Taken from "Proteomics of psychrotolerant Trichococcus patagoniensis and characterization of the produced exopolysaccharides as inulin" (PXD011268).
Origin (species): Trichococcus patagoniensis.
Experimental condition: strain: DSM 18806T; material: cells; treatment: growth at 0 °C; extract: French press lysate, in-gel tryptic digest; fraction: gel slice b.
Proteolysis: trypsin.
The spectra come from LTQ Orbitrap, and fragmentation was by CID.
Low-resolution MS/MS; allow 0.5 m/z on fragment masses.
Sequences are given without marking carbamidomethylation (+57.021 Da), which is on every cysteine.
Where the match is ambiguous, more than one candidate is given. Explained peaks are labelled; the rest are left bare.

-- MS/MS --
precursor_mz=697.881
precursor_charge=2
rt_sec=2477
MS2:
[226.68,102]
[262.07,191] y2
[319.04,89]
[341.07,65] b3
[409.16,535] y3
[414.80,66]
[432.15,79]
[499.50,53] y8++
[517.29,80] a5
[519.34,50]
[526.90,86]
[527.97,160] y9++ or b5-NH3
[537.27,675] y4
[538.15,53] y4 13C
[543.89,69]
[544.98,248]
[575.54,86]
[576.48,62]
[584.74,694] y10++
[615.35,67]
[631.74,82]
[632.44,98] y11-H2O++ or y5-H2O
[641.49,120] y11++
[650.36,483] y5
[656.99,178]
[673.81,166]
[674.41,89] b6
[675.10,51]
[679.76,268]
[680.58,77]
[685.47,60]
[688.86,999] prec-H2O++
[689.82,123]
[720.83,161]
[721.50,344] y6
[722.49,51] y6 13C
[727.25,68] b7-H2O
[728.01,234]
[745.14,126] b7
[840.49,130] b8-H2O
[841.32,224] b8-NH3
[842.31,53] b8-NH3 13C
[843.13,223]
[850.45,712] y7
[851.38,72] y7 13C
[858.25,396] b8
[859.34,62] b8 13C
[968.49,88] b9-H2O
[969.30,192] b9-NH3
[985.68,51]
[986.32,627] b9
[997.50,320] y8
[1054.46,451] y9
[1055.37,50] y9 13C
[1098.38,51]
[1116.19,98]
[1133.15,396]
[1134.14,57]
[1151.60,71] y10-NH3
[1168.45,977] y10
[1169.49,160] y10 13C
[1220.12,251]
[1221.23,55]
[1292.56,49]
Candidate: ILNGFEALQFSR
Match confidence: near certain
PTMs: none
Elemental formula: C64H99N17O18
Intensity explained: 72%
Backbone bonds with an ion: 10 of 11
Protein match: LytR family transcriptional attenuator (C8U37_102135, A0A2T5IQC6)
Protein positions: 204-215
Taxon: Trichococcus patagoniensis
Order not shown by the fragments: S11-R12